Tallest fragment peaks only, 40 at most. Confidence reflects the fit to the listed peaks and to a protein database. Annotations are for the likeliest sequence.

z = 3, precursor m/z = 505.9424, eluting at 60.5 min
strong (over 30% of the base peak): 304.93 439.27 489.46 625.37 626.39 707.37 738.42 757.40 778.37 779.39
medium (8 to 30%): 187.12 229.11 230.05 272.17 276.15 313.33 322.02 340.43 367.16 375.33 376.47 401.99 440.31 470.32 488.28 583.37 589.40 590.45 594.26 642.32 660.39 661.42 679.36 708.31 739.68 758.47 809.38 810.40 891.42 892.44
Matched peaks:
375.33 → y3
488.28 → y4
589.40 → y5
660.39 → y6
272.17 → b2
470.32 → b4
642.32 → b6
757.40 → b7
625.37 → b6-NH3
590.45 → y5 isotope
626.39 → b6-NH3 isotope
661.42 → y6 isotope
758.47 → b7 isotope
Proposed peptide: RDVVGN[Deamidated]DVATILSR
Assignment confidence: 90%
Modifications: deamidation on N6
Chemical formula: C63H110N20O23
Precursor mass error: +0.1 ppm
Intensity explained: 37%
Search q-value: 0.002
Protein's organism: Mus musculus
Observed mass: 1514.805 Da
Residues whose order the peaks leave open: R1-D2, G5-N6, L12-R14

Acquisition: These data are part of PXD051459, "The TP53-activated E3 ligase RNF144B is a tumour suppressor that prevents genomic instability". The sample was taken from Mus musculus. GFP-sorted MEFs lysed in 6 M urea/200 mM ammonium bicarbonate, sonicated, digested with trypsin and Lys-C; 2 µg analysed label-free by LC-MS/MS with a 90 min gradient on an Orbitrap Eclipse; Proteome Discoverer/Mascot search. Experimental condition: material: oncogene-expressing (E1A, HRas G12V) mouse embryonic fibroblasts; genotype: Rnf144b knockdown (shRNA); medium: DMEM with 10% FBS. Enzyme used for proteolysis: trypsin. Fragmentation was carried out by HCD, with Orbitrap Eclipse as the instrument. Low-resolution MS/MS; allow 0.5 m/z on fragment masses.